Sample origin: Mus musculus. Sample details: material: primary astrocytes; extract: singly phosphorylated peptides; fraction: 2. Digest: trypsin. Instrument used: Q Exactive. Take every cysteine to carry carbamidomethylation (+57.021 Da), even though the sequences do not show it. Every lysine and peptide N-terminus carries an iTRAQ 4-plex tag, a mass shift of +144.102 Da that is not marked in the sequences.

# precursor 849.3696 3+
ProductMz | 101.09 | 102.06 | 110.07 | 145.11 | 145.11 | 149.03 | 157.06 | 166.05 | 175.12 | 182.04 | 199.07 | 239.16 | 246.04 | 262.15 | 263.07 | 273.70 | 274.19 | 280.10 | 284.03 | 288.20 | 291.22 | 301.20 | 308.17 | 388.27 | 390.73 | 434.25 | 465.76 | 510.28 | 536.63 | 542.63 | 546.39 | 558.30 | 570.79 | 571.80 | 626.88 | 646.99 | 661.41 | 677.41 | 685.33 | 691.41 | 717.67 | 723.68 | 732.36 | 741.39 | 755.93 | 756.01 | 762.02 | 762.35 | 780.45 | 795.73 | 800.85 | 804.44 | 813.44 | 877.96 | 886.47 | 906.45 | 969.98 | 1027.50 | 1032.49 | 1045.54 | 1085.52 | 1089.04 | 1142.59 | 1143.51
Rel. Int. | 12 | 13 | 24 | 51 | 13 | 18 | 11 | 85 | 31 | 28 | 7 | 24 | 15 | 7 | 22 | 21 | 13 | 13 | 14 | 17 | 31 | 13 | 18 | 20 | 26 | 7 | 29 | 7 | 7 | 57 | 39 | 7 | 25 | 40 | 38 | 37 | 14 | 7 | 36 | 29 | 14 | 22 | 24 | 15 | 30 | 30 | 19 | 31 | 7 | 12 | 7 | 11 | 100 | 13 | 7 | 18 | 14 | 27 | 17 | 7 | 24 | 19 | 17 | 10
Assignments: imm(E) = 102.06, cleaved tag = 145.11, y1 = 166.05, y2-NH3 = 263.07, y2 = 280.10, b1 = 308.17, b4 2+ = 390.73, b5 2+ = 434.25, b7 2+ = 626.88, b8 2+ = 691.41, b9 2+ = 755.93, b4 = 780.45, b10-H2O 2+ = 804.44, b10 2+ = 813.44, b11 2+ = 877.96, b13-H3PO4 2+ = 969.98, b14-H3PO4 2+ = 1027.50
Peptide: YAKESLKEEDES(+79.97)DDDNM(+15.99) (prob. 0.99)
Elemental formula: C93[13C]9H161N23[15N]3O45PS
Precursor mass error: +3.5 ppm
Cleavages seen: 10 of 16
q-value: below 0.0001
Source protein: Proteasome subunit alpha type-3 (Psma3, O70435)
Protein's organism: Mus musculus
Neutral mass: 2545.087 Da